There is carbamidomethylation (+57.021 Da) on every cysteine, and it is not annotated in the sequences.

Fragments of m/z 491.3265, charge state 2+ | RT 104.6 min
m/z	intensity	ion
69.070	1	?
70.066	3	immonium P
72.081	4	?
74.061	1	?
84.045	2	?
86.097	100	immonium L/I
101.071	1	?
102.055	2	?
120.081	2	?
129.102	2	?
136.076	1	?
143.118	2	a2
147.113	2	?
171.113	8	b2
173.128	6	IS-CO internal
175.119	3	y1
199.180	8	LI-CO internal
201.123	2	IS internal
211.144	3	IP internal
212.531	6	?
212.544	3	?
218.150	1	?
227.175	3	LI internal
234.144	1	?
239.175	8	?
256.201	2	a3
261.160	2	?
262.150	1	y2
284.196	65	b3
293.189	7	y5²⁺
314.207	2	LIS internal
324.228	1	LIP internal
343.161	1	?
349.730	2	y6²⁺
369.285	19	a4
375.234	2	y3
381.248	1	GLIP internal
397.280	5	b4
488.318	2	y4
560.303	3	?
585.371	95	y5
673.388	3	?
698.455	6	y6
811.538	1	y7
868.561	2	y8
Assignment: LGLIPLISR, probability 0.99
Share of listed intensity explained: 88%; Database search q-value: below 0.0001; Protein match: DNA-directed RNA polymerase II subunit RPB3 (CNAG_02022, J9VNG2); Species: Cryptococcus neoformans; Residues the ladder does not order: none

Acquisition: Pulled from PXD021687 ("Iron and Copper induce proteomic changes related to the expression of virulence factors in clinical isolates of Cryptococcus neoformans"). Organism: Cryptococcus neoformans VNI. Protein digestion was performed with trypsin. Recorded on Q Exactive HF.